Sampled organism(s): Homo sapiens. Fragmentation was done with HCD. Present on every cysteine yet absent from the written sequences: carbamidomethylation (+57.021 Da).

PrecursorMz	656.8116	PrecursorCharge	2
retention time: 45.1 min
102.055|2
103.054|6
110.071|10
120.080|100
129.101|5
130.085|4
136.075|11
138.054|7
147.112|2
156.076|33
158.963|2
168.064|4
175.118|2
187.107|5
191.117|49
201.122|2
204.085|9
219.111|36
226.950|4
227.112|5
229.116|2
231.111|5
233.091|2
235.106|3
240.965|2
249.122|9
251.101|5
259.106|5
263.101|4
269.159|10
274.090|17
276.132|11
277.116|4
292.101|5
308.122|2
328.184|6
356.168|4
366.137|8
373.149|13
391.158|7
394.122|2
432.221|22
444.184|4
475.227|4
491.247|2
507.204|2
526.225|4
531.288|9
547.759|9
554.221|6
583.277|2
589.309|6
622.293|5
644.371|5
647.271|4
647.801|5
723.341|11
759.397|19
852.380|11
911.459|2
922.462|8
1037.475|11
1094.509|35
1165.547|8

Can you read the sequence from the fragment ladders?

The precursor at m/z 656.8116 with charge 2+ has a neutral mass of 1311.609 Da.

y-ion ladder, read starting at the C-terminus, from H2O plus a proton (19.018):
y1 156.076: +137.058 = H
y2 269.159: +113.083 = L/I
y3 432.221: +163.062 = Y
y4 531.288: +99.067 = V
y5 644.371: +113.083 = L/I
y6 759.397: +115.026 = D
y7 922.462: +163.065 = Y
y9 1094.509: +172.047 = a gap that may be D + G (this step gives no order)
y10 1165.547: +71.038 = A
MH+ exceeds the last y ion by 147.07, corresponding to F

The b-ion series, read from the N-terminus, with a start of 1.007 (one proton):
b2 219.111: +218.104 = a gap that may be A + F (this step gives no order)
b3 276.132: +57.021 = G
b4 391.158: +115.026 = perhaps D
b5 554.221: +163.063 = Y

Sequence with mass gaps: FAG[gap 115.026]YDLVYLH. Mass does not tell L from I, so L stands for either.

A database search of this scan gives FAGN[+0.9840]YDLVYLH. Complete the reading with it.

N[+0.9840] accounts for the 115.026 gap (calc. 115.027).
The whole peptide comes to 1311.614 Da, against 1311.609 measured.

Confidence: 99%
Matched peaks: 110.071: immonium H, 120.080: immonium F, 136.075: immonium Y, 156.076: y1, 191.117: a2, 201.122: internal-DL-CO, 219.111: b2, 229.116: internal-DL, 269.159: y2, 276.132: b3, 328.184: internal-DLV, 373.149: b4-H2O, 391.158: b4, 394.122: internal-N[+0.9840]YD, 432.221: y3, 491.247: internal-YDLV, 507.204: internal-N[+0.9840]YDL, 526.225: a5, 531.288: y4, 547.759: y9^2+, 554.221: b5, 583.277: y10^2+, 644.371: y5, 647.801: p-H2O^2+, 759.397: y6, 922.462: y7, 1094.509: y9, 1165.547: y10
Probably mixed in: EFNAETFTFHA, charge 2, m/z 657.29; its peaks: 227.112: y2, 277.116: b2, 475.227: y4, 622.293: y5, 723.341: y6, 852.380: y7